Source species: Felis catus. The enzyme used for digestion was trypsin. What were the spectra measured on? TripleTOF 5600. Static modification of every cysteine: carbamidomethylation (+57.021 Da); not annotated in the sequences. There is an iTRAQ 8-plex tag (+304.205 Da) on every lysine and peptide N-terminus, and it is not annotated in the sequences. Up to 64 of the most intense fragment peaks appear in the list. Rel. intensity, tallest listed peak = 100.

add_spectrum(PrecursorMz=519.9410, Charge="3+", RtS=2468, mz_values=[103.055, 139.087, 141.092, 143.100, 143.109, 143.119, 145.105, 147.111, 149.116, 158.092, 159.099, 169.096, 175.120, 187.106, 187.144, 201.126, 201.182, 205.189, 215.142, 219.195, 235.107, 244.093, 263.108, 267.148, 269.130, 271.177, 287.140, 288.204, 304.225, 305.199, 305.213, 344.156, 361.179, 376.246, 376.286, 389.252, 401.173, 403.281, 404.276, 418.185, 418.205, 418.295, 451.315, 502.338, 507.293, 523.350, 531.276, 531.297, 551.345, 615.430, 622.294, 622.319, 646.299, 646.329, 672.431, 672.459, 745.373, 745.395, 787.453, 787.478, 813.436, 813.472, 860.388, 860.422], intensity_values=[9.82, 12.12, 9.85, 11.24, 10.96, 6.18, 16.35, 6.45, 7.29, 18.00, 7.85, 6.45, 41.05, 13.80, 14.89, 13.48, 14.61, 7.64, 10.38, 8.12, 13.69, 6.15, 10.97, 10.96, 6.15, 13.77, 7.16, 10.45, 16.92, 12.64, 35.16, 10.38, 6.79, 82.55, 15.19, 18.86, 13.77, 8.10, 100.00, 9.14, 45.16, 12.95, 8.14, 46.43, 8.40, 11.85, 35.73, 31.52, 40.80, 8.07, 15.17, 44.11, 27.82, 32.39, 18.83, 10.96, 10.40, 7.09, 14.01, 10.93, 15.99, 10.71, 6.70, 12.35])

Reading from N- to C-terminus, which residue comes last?
Arginine, i.e. R.

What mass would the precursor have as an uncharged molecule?
1556.801 Da = 3 × (m/z − 1.00728).

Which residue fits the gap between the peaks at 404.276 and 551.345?
With a residue mass of 147.068, phenylalanine (F) matches the gap of 147.069.

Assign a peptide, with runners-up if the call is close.
VFFDVDIGGER, 0.99

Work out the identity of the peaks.
y1 (175.12) | y3 (361.18) | y4 (418.21) | y5 (531.30) | y6 (646.30) | y7 (745.37) | y8 (860.42) | b1 (404.28) | b2 (551.35) | b4 (813.44) | y1-NH3 (158.09) | y2-NH3 (287.14) | y3-NH3 (344.16) | y4-NH3 (401.17) | a1 (376.29) | a2 (523.35) | internal GGE (244.09) | tag ion (305.21)

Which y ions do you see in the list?
y1, y3, y4, y5, y6, y7 and y8.

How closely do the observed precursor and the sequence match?
The calculated m/z is 519.9453, so the error is -8.3 ppm.

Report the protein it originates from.
Peptidyl-prolyl cis-trans isomerase D (PPID, G3XEW7), residues 18 to 28.

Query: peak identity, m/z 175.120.
m/z 175.120 is identified as y1, representing the last residue (R), charge 1+.